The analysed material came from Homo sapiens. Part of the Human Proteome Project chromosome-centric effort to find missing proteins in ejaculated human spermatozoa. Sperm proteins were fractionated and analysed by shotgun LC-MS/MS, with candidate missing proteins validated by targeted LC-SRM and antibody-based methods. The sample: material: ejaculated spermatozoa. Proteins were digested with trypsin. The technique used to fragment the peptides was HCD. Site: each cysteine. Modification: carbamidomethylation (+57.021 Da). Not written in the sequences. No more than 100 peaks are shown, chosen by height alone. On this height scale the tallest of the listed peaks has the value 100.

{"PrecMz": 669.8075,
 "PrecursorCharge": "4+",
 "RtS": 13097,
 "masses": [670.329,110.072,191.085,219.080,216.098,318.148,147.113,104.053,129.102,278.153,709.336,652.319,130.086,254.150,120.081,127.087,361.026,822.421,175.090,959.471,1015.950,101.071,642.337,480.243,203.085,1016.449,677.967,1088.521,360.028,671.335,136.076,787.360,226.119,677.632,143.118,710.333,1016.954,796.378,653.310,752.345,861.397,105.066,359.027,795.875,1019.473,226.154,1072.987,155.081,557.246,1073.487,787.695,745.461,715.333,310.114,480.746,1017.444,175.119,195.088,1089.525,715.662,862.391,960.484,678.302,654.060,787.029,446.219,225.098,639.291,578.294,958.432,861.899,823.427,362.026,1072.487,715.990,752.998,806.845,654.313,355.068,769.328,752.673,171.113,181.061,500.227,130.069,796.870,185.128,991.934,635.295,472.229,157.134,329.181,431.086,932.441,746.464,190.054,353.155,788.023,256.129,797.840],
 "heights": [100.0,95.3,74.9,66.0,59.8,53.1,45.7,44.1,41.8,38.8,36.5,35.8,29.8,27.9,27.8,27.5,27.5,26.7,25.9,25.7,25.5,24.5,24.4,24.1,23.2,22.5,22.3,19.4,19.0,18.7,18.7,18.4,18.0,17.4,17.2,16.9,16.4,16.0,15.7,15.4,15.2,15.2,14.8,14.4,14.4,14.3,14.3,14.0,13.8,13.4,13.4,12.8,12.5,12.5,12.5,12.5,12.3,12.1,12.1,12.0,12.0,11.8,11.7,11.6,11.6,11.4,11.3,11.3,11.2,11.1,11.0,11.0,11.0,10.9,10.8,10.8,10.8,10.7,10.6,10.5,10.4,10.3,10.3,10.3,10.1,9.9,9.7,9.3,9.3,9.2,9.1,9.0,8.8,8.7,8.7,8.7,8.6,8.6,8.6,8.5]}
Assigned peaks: 101.071 is immonium Q | 104.053 is immonium M | 110.072 is immonium H | 129.102 is y1-H2O+ | 130.086 is y1-NH3+ | 143.118 is internal AV-CO | 147.113 is y1+ | 155.081 is b2-CH4SO+ | 171.113 is internal AV | 191.085 is a2+ | 195.088 is internal GH | 216.098 is internal SQ | 219.080 is b2+ | 254.150 is b3-CH4SO+ | 278.153 is y2+ | 310.114 is internal DGH | 318.148 is b3+ | 329.181 is internal SQI | 480.243 is y8++ | 480.746 is y8++ iso1 | 578.294 is y5+ | 639.291 is y17+++ | 677.632 is y18+++ | 677.967 is y18+++ iso1 | 678.302 is y18+++ iso2 | 709.336 is y6+ | 710.333 is y6+ iso1 | 715.333 is y19+++ | 715.662 is y19+++ iso1 | 715.990 is y19+++ iso2 | 787.029 is y21+++ | 787.360 is y14-NH3++ | 795.875 is y14++ | 796.378 is y14++ iso1 | 822.421 is y7+ | 823.427 is y7+ iso1 | 861.397 is y15++ | 861.899 is y15++ iso1 | 958.432 is y17++ | 959.471 is y8+ | 1015.950 is y18++ | 1016.449 is y18++ iso1 | 1016.954 is y18++ iso2 | 1072.487 is y19++ | 1072.987 is y19++ iso1 | 1073.487 is y19++ iso2 | 1088.521 is y9+ | 1089.525 is y9+ iso1
Likeliest peptide: M(ox)AVSQIDGHMSGQMVEHLMNSVMK
ID confidence: high
PTMs: oxidation on M1
Molecular formula: C109H182N32O36S5
Calculated monoisotopic mass: 2675.1998 Da
Explained intensity: 59%
Protein match: A-kinase anchor protein 3 (AKAP3, O75969)
Stretches of unproven order: M1-A2, S4-Q5, G8-H9, S11-V15, N20-V22